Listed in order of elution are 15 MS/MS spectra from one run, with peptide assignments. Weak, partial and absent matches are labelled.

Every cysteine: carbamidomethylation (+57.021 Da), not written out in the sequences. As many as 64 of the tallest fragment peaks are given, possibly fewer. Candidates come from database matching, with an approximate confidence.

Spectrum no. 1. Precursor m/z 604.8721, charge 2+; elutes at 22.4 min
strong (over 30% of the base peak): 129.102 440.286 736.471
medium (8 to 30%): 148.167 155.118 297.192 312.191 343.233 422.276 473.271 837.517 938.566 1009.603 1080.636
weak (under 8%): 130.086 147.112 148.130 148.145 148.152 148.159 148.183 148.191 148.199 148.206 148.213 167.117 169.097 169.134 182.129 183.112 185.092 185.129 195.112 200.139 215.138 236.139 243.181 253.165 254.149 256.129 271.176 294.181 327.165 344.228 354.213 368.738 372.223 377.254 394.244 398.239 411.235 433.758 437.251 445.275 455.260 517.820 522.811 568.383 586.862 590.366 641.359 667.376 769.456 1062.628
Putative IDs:
1. KAAPTPAKTPVK [45%]
2. KAATPPAKTPVK [45%]
Two adjacent residues could be the other way round.
Assignments (best match): 129.10 y1-H2O | 130.09 y1-NH3 | 147.11 y1 | 182.13 b2-H2O | 183.11 b2-NH3 | 200.14 b2 | 243.18 a3 | 253.17 b3-H2O | 254.15 b3-NH3 | 271.18 b3 | 343.23 y3 | 433.76 b9++ | 522.81 b11-H2O++ | 938.57 y9 | 1009.60 y10 | 1062.63 b11 | 1080.64 y11

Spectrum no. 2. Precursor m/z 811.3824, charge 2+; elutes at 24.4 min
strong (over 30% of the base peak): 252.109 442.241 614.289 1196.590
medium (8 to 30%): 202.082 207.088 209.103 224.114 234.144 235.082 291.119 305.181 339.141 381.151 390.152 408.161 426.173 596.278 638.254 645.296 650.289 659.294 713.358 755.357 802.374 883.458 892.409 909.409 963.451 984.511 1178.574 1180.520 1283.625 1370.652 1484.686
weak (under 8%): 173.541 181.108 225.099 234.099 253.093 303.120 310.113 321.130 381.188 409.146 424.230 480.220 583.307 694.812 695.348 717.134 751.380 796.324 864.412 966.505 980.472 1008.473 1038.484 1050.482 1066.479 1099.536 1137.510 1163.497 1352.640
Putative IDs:
1. HNSSPDTGLVGDHASK [99%]
Assignments: 181.11 internal HA-CO | 202.08 internal NS | 209.10 internal HA | 224.11 a2 | 225.10 internal DH-CO | 234.10 b2-H2O | 234.14 y2 | 235.08 b2-NH3 | 252.11 b2 | 253.09 internal DH | 305.18 y3 | 310.11 internal GDH | 321.13 b3-H2O | 339.14 b3 | 381.15 internal GDHA | 390.15 b8-NH3++ | 408.16 b4-H2O | 409.15 b4-NH3 | 424.23 y4-H2O | 426.17 b4 | 442.24 y4 | 583.31 internal PDTGLV | 596.28 y6-H2O | 614.29 y6 | 638.25 b6 | 650.29 b13-H2O++ | 659.29 b13++ | 694.81 b14++ | 695.35 y7-H2O | 713.36 y7 | 796.32 b8 | 802.37 precursor-H2O++ | 883.46 y9 | 909.41 b9 | 966.51 y10-H2O | 980.47 a10 | 984.51 y10 | 1008.47 b10 | 1099.54 y11 | 1163.50 b12-NH3 | 1178.57 y12-H2O | 1180.52 b12 | 1196.59 y12 | 1283.63 y13 | 1352.64 y14-H2O | 1370.65 y14 | 1484.69 y15

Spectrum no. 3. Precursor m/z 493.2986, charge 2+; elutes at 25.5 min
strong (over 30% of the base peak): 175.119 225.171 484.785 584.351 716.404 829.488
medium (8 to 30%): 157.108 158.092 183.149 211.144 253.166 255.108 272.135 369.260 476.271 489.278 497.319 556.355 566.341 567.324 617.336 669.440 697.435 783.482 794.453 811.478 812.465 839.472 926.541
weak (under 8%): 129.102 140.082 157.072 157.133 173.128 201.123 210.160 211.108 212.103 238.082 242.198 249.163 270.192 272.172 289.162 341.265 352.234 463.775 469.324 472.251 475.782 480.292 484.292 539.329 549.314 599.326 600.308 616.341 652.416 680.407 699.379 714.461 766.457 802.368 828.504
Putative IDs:
1. RLVQSINR [99%]
Assignments: 157.11 y1-H2O | 158.09 y1-NH3 | 173.13 internal SI-CO | 175.12 y1 | 201.12 internal SI | 242.20 a2 | 249.16 b4++ | 253.17 b2-NH3 | 270.19 b2 | 272.14 y2-NH3 | 289.16 y2 | 341.27 a3 | 352.23 b3-NH3 | 369.26 b3 | 469.32 a4 | 472.25 y4-NH3 | 480.29 b4-NH3 | 484.29 precursor-H2O++ | 484.79 precursor-NH3++ | 489.28 y4 | 497.32 b4 | 556.36 a5 | 566.34 b5-H2O | 567.32 b5-NH3 | 584.35 b5 | 599.33 y5-H2O | 600.31 y5-NH3 | 617.34 y5 | 669.44 a6 | 680.41 b6-NH3 | 697.44 b6 | 699.38 y6-NH3 | 716.40 y6 | 783.48 a7 | 794.45 b7-NH3 | 811.48 b7 | 812.47 y7-NH3 | 829.49 y7

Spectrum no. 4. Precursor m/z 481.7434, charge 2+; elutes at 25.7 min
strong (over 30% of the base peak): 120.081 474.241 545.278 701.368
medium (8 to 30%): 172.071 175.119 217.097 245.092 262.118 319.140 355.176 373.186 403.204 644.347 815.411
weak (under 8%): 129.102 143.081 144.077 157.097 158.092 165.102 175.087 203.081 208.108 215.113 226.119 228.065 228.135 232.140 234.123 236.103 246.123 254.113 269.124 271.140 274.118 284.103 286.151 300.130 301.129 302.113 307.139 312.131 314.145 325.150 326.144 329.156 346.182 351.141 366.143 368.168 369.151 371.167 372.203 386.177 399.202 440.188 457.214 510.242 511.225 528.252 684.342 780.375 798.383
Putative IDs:
1. FNGVAAGNGR [99%]
Assignments: 120.08 immonium F | 129.10 internal GV-CO | 143.08 internal AA | 144.08 internal NG-CO | 157.10 internal GV | 158.09 y1-NH3 | 172.07 internal NG | 175.12 y1 | 215.11 y2-NH3 | 228.14 internal GVA | 232.14 y2 | 234.12 a2 | 245.09 b2-NH3 | 262.12 b2 | 271.14 internal NGV | 300.13 internal AGNG | 301.13 b3-H2O | 302.11 b3-NH3 | 314.15 internal AAGN | 319.14 b3 | 329.16 y3-NH3 | 346.18 y3 | 386.18 y4-NH3 | 403.20 y4 | 457.21 y5-NH3 | 474.24 y5 | 528.25 y6-NH3 | 545.28 y6 | 644.35 y7 | 684.34 y8-NH3 | 701.37 y8 | 798.38 y9-NH3 | 815.41 y9

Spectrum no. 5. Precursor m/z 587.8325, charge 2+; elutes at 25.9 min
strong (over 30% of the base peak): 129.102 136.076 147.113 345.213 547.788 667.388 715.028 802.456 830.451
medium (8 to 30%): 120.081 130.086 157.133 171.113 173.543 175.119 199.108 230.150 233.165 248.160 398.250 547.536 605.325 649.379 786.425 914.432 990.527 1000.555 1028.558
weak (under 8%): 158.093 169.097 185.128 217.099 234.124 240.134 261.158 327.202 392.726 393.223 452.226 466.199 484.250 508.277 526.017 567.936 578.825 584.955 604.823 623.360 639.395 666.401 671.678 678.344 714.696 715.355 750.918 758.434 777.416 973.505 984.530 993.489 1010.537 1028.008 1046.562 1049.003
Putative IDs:
1. ALGRPATYPTK [99%]
Assignments: 129.10 y1-H2O | 130.09 y1-NH3 | 136.08 immonium Y | 147.11 y1 | 157.13 a2 | 169.10 internal PA | 171.11 internal LG | 185.13 b2 | 199.11 internal PT | 230.15 y2-H2O | 248.16 y2 | 327.20 y3-H2O | 345.21 y3 | 398.25 b4 | 508.28 y4 | 578.83 precursor-H2O++ | 639.40 a7 | 649.38 b7-H2O | 667.39 b7 | 777.42 y7 | 802.46 a8 | 830.45 b8 | 973.51 y9-NH3 | 990.53 y9 | 1000.56 a10 | 1010.54 b10-H2O | 1028.56 b10

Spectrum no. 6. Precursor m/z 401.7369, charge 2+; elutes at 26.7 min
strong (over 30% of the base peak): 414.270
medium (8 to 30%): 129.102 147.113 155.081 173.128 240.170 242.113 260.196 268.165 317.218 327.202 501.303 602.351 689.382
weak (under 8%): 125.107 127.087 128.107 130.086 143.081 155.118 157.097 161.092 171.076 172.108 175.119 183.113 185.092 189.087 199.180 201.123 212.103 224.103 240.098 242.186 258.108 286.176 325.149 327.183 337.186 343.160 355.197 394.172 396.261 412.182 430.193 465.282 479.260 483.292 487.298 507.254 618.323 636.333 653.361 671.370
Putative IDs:
1. LSTSPGLK [99%]
Assignments: 127.09 internal PG-CO | 129.10 y1-H2O | 130.09 y1-NH3 | 147.11 y1 | 155.08 internal PG | 157.10 internal SP-CO | 161.09 internal ST-CO | 171.08 internal ST-H2O | 173.13 a2 | 183.11 b2-H2O | 185.09 internal SP | 189.09 internal ST | 201.12 b2 | 224.10 internal SPG-H2O | 242.11 internal SPG | 242.19 y2-H2O | 260.20 y2 | 268.17 internal PGL | 317.22 y3 | 343.16 internal TSPG | 355.20 internal SPGL | 396.26 y4-H2O | 414.27 y4 | 483.29 y5-H2O | 501.30 y5 | 602.35 y6 | 671.37 y7-H2O | 689.38 y7

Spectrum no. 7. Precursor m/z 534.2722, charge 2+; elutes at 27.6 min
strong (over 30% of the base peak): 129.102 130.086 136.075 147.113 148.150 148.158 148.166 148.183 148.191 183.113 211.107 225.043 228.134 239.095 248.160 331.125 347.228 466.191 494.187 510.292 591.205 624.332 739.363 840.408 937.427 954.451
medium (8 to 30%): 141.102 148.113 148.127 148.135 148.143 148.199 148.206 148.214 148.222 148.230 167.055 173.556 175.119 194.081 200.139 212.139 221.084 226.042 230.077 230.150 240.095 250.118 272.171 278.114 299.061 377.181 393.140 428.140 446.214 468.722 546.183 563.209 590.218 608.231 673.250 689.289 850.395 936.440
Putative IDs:
1. LNTDNYVTK [99%]
Assignments: 129.10 y1-H2O | 130.09 y1-NH3 | 136.08 immonium Y | 147.11 y1 | 200.14 a2 | 211.11 b2-NH3 | 228.13 b2 | 230.15 y2-H2O | 248.16 y2 | 331.13 internal NTD | 347.23 y3 | 377.18 internal NYV | 393.14 internal DNY | 468.72 y8-H2O++ | 494.19 internal TDNY | 510.29 y4 | 624.33 y5 | 739.36 y6 | 840.41 y7 | 936.44 y8-H2O | 937.43 y8-NH3 | 954.45 y8

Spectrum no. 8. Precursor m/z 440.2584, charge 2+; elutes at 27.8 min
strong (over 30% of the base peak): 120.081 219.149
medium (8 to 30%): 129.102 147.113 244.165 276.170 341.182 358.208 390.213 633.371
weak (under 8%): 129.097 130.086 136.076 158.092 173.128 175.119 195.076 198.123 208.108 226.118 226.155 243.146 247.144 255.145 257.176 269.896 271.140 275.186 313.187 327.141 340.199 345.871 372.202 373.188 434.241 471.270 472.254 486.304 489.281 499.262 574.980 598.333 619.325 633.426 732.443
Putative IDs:
1. FVFKNPK [99%]
Assignments: 120.08 immonium F | 129.10 y1-H2O | 130.09 y1-NH3 | 147.11 y1 | 219.15 a2 | 226.16 y2-H2O | 243.15 internal KN | 244.17 y2 | 247.14 b2 | 276.17 internal FK | 340.20 y3-H2O | 341.18 y3-NH3 | 358.21 y3 | 390.21 internal FKN | 486.30 y4 | 489.28 internal VFKN | 619.33 b5-NH3 | 633.37 y5 | 732.44 y6

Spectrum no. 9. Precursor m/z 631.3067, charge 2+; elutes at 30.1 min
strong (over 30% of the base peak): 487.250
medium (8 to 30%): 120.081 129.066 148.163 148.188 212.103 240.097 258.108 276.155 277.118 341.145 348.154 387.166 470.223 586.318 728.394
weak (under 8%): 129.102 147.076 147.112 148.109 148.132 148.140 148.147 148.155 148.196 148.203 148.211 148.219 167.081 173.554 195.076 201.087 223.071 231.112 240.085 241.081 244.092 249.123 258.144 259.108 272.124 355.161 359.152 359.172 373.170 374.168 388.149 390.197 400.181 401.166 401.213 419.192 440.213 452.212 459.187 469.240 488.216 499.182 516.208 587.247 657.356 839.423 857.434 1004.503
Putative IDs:
1. EQFEAAVPNEK [99%]
Assignments: 120.08 immonium F | 129.10 y1-H2O | 147.11 y1 | 201.09 internal EA | 212.10 internal PN | 240.10 b2-H2O | 241.08 b2-NH3 | 244.09 internal NE | 249.12 internal FE-CO | 258.11 b2 | 258.14 y2-H2O | 259.11 internal FE-H2O | 272.12 internal EAA | 276.16 y2 | 277.12 internal FE | 341.15 internal PNE | 348.15 internal FEA | 373.17 y3-NH3 | 387.17 b3-H2O | 388.15 b3-NH3 | 390.20 y3 | 419.19 internal FEAA | 440.21 internal VPNE | 469.24 y4-H2O | 470.22 y4-NH3 | 487.25 y4 | 516.21 b4-H2O | 586.32 y5 | 587.25 b5-H2O | 657.36 y6 | 728.39 y7 | 839.42 y8-H2O | 857.43 y8 | 1004.50 y9

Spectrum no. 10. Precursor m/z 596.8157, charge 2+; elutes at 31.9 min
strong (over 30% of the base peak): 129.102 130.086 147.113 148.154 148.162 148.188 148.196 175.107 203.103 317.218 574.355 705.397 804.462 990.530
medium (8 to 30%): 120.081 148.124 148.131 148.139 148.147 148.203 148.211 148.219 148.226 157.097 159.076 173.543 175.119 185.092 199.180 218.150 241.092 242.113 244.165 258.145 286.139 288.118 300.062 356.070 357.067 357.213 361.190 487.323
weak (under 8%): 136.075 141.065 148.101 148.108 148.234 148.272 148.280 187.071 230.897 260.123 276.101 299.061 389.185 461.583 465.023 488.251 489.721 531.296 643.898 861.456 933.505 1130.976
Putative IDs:
1. TTGEVMSGIVAK [99%]
Assignments: 129.10 y1-H2O | 130.09 y1-NH3 | 141.07 internal TG-H2O | 147.11 y1 | 159.08 internal TG | 175.11 a2 | 185.09 b2-H2O | 187.07 internal GE | 203.10 b2 | 218.15 y2 | 242.11 b3-H2O | 258.15 internal SGI | 260.12 b3 | 276.10 internal MSG | 286.14 internal GEV | 288.12 internal TGE | 317.22 y3 | 357.21 internal SGIV | 389.19 internal MSGI | 487.32 y5 | 574.36 y6 | 705.40 y7 | 804.46 y8 | 933.51 y9 | 990.53 y10

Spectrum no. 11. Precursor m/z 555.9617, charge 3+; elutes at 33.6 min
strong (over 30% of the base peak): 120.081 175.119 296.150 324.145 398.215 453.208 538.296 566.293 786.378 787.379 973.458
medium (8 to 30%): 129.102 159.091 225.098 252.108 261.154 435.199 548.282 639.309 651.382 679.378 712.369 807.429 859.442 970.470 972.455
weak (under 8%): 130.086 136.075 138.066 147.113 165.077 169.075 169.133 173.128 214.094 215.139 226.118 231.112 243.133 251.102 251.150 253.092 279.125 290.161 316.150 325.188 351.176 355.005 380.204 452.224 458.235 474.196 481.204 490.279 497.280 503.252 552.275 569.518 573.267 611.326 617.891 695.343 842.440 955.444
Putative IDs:
1. HSLDLIQFTNVHNK [99%]
Assignments: 120.08 immonium F | 129.10 y1-H2O | 130.09 y1-NH3 | 147.11 y1 | 225.10 b2 | 252.11 internal HN | 261.15 y2 | 316.15 internal SLD | 351.18 internal NVH | 380.20 y3-H2O | 398.22 y3 | 435.20 b4-H2O | 452.22 internal TNVH | 453.21 b4 | 497.28 y4 | 538.30 a5 | 548.28 b5-H2O | 566.29 b5 | 611.33 y5 | 651.38 a6 | 679.38 b6 | 695.34 y6-NH3 | 712.37 y6 | 807.43 b7 | 859.44 y7 | 970.47 y8-NH3
Likely also present: HWFSYVDR [z=2] - 175.12 y1 | 324.15 b2 | 552.28 y4 | 639.31 y5 | 786.38 y6 | 972.46 y7

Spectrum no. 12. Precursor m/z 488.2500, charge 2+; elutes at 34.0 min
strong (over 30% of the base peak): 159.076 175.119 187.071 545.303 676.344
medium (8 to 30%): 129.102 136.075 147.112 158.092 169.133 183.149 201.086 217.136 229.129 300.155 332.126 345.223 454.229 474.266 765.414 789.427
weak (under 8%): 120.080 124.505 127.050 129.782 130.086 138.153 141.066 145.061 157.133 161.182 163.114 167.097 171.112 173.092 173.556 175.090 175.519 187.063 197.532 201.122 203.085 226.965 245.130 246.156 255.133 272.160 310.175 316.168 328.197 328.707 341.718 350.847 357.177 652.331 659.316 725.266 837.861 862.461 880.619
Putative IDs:
1. DALMAEVAR [99%]
Assignments: 158.09 y1-NH3 | 159.08 a2 | 171.11 internal VA | 173.09 internal AE-CO | 175.09 internal MA-CO | 175.12 y1 | 187.07 b2 | 201.09 internal AE | 203.09 internal MA | 217.14 internal LM-CO | 229.13 y2-NH3 | 245.13 internal LM | 246.16 y2 | 272.16 a3 | 300.16 b3 | 316.17 internal ALM | 328.20 y3-NH3 | 332.13 internal MAE | 345.22 y3 | 474.27 y4 | 545.30 y5 | 659.32 y6-NH3 | 676.34 y6 | 789.43 y7

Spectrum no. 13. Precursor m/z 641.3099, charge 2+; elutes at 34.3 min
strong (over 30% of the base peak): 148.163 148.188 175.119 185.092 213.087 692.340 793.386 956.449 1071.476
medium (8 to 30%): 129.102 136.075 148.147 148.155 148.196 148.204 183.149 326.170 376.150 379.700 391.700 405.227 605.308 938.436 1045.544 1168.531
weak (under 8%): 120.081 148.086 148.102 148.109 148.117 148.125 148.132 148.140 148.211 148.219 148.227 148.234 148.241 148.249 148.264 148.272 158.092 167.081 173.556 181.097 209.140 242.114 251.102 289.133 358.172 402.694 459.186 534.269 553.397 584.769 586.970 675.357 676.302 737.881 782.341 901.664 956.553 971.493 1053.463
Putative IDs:
1. LPDYTSAEVMR [99%]
Assignments: 136.08 immonium Y | 158.09 y1-NH3 | 175.12 y1 | 183.15 a2 | 185.09 internal PD-CO | 213.09 internal PD | 289.13 y2-NH3 | 326.17 b3 | 376.15 internal PDY | 405.23 y3 | 534.27 y4 | 584.77 y10++ | 605.31 y5 | 692.34 y6 | 793.39 y7 | 938.44 y8-H2O | 956.45 y8 | 1053.46 y9-H2O | 1071.48 y9 | 1168.53 y10

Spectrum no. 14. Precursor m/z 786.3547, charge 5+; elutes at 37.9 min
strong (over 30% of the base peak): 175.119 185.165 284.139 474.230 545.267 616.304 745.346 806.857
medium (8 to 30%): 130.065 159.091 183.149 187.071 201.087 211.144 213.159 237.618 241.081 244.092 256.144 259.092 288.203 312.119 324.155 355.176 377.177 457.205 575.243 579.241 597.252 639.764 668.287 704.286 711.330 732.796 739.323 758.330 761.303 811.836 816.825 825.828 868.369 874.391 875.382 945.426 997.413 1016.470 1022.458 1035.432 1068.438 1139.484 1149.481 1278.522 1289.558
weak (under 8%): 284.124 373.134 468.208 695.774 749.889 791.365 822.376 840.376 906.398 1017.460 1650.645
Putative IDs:
1. VIPLAQDHEDENEEGGEVPWAPPEGSEAAEEAAPSDR [90%]
Assignments: 159.09 immonium W | 175.12 y1 | 183.15 internal IP-CO | 185.17 a2 | 187.07 internal EG | 201.09 internal EA | 211.14 internal IP | 213.16 b2 | 237.62 y4++ | 241.08 internal EE-H2O | 244.09 internal QD | 256.14 internal PW-CO | 259.09 internal EE | 284.12 internal PEG | 284.14 internal PW | 324.16 internal PPE | 355.18 internal PWA | 373.13 internal ENE | 377.18 y3 | 457.21 y4-NH3 | 468.21 internal PPEGS | 474.23 y4 | 545.27 y5 | 597.25 internal PPEGSE | 616.30 y6 | 745.35 y7 | 758.33 y15++ | 806.86 y16++ | 874.39 y8 | 945.43 y9 | 1016.47 y10 | 1289.56 y13

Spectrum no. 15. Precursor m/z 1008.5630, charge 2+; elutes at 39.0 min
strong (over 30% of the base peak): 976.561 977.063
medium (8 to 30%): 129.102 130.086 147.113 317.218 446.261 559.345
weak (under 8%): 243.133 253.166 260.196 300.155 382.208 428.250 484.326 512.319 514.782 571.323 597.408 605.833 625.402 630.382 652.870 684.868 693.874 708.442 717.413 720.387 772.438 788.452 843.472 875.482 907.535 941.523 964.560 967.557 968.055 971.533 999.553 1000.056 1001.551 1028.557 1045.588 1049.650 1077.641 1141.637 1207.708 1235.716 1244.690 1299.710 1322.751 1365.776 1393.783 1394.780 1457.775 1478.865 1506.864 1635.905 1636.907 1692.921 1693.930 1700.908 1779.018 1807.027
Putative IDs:
1. LRELLM[+15.9949]AQGLSASALEGLK [99%]
Assignments: 129.10 y1-H2O | 130.09 y1-NH3 | 147.11 y1 | 243.13 internal EL | 253.17 b2-NH3 | 260.20 y2 | 300.16 internal LEG | 317.22 y3 | 382.21 b3-NH3 | 428.25 y4-H2O | 446.26 y4 | 484.33 a4 | 512.32 b4 | 514.78 b9++ | 559.35 y5 | 571.32 b10++ | 597.41 a5 | 605.83 b11-H2O++ | 625.40 b5 | 630.38 y6 | 684.87 b13-H2O++ | 693.87 b13++ | 708.44 b6-CH4SO | 717.41 y7 | 720.39 b14-H2O++ | 772.44 b6 | 788.45 y8 | 843.47 b7 | 875.48 y9 | 907.54 b8-CH4SO | 964.56 b9-CH4SO | 971.53 b8 | 976.56 precursor-CH4SO++ | 977.06 precursor-CH4SO++ isotope | 999.55 precursor-H2O++ | 1000.06 precursor-NH3++ | 1028.56 b9 | 1045.59 y11 | 1077.64 b10-CH4SO | 1141.64 b10 | 1235.72 b12-CH4SO | 1244.69 y13 | 1299.71 b12 | 1393.78 b14-CH4SO | 1394.78 b14-CH4SO isotope | 1457.78 b14 | 1506.86 b15-CH4SO | 1635.91 b16-CH4SO | 1636.91 b16-CH4SO isotope | 1692.92 b17-CH4SO | 1693.93 b17-CH4SO isotope

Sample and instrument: Proteins were cut into peptides with trypsin. Data were collected on Orbitrap Fusion.